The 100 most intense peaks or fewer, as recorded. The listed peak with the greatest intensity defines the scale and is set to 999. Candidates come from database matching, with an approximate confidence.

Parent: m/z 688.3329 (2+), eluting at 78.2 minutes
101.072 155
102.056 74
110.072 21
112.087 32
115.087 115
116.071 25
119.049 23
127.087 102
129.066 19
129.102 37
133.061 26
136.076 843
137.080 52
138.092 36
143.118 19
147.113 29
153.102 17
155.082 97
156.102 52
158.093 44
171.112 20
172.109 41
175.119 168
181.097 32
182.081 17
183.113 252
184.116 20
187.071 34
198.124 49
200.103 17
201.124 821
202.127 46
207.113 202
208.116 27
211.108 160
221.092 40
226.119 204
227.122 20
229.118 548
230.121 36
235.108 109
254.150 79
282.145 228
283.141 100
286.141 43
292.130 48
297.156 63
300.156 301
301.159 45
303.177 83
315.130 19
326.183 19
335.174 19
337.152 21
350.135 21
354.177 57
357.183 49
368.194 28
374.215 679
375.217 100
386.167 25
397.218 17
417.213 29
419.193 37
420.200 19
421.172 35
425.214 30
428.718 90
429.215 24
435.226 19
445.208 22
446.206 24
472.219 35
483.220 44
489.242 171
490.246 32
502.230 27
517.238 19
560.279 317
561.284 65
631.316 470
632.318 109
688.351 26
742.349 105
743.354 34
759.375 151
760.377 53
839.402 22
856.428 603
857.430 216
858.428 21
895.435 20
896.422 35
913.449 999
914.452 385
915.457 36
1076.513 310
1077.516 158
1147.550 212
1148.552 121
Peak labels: 175.119 (y1 +R), 303.177 (y3 +GA), 374.215 (y4 +A), 489.242 (y5 +D), 560.279 (y6 +A), 631.316 (y7 +A), 759.375 (y8 +Q), 856.428 (y9 +P), 428.718 (y9^2), 913.449 (y10 +G), 1076.513 (y11 +Y), 1147.550 (y12 +A), 229.118 (b2 +EV), 300.156 (b3 +A), 158.093 (y1-17), 472.219 (y5-17), 742.349 (y8-17), 839.402 (y9-17), 895.435 (y10-18), 896.422 (y10-17), 211.108 (b2-18), 282.145 (b3-18), 445.208 (b4-18), 502.230 (b5-18), 102.056 (a1), 201.124 (a2), 127.087 (int. GP-28), 129.066 (int. AG), 143.118 (int. VA-28), 155.082 (int. GP), 171.112 (int. VA), 172.109 (int. QA-28), 187.071 (int. AD), 198.124 (int. PQ-28), 200.103 (int. QA), 207.113 (int. AY-28), 221.092 (int. YG), 226.119 (int. PQ), 235.108 (int. AY), 283.141 (int. GPQ), 292.130 (int. AYG), 297.156 (int. PQA), 315.130 (int. ADAG), 354.177 (int. GPQA), 368.194 (int. PQAA), 386.167 (int. QAAD), 446.206 (int. YGPQ), 483.220 (int. PQAAD), 101.072 (imm. Q), 112.087 (imm. R-17), 136.076 (imm. Y), 137.080 (imm. Y M+1), 202.127 (a2 M+1), 208.116 (int. AY-28 M+1), 227.122 (int. PQ M+1), 230.121 (b2 M+1), 301.159 (b3 M+1), 375.217 (y4 M+1), 429.215 (y9^2 M+1), 490.246 (y5 M+1), 561.284 (y6 M+1), 632.318 (y7 M+1), 743.354 (y8-17 M+1), 760.377 (y8 M+1), 857.430 (y9 M+1), 858.428 (y9 M+2), 914.452 (y10 M+1), 915.457 (y10 M+2), 1077.516 (y11 M+1), 1148.552 (y12 M+1)
Peptide candidates:
1. EVAYGPQAADAGAR	very high
Elemental formula: C58H90N18O21
Monoisotopic mass: 1374.6528 Da
Error: -1.1 ppm
Bonds covered: 11 of 13
Order taken from the database: E1-V2, G12-A13

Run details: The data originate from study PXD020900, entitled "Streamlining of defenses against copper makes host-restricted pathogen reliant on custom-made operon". The biological material was derived from Bordetella bronchiseptica. Sample details: material: cells; medium: Stainer-Scholte medium. The protein sample was treated with trypsin for digestion. Run on Q Exactive.